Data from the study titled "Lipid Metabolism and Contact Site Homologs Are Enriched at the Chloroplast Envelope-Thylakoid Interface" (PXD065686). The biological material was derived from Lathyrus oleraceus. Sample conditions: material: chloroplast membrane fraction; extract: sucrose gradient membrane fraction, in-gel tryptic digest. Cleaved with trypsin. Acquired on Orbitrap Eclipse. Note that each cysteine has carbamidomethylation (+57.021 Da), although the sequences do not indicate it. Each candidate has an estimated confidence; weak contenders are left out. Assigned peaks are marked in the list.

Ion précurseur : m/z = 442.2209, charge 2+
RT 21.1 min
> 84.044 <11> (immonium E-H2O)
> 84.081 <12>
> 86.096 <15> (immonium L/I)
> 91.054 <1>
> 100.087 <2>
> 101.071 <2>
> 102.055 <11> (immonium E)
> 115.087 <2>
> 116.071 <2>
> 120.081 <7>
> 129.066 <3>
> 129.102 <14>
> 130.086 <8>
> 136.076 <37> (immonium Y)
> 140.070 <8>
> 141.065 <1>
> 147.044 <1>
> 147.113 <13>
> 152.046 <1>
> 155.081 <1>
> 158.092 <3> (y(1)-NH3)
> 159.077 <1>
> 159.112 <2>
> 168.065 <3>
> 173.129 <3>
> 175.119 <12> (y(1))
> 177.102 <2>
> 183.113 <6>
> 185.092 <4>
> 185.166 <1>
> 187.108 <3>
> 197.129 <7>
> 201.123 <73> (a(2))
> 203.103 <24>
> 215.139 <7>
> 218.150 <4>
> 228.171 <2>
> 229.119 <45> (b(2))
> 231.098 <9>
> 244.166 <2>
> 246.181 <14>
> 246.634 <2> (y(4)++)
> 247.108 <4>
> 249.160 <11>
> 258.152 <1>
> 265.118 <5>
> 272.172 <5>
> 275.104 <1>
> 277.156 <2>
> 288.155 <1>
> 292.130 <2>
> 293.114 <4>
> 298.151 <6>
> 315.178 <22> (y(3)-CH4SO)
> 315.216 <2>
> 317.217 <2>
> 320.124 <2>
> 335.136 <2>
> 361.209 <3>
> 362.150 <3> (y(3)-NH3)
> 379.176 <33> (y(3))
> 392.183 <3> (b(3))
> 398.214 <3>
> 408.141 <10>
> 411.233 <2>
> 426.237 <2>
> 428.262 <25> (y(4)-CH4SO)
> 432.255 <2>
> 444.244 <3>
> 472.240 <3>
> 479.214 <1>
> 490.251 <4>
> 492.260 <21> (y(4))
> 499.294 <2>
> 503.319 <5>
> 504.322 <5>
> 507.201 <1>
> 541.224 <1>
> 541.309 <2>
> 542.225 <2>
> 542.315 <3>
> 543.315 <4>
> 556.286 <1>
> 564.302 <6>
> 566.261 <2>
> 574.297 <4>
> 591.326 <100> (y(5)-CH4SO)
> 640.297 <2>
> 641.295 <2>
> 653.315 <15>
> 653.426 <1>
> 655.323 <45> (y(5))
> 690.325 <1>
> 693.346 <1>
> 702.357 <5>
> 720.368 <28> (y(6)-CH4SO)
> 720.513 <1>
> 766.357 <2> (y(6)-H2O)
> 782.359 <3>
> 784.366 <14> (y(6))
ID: VEYIGM(ox)R
Conf.: secure
Modifications: oxidation on M6 | Molecular formula: C38H62N10O12S | Mass error: +0.3 ppm | Matched intensity: 61% | Bond coverage: 5 of 6 | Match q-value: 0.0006 | Observed mass: 882.427 Da | Residues whose order the peaks leave open: G5-M6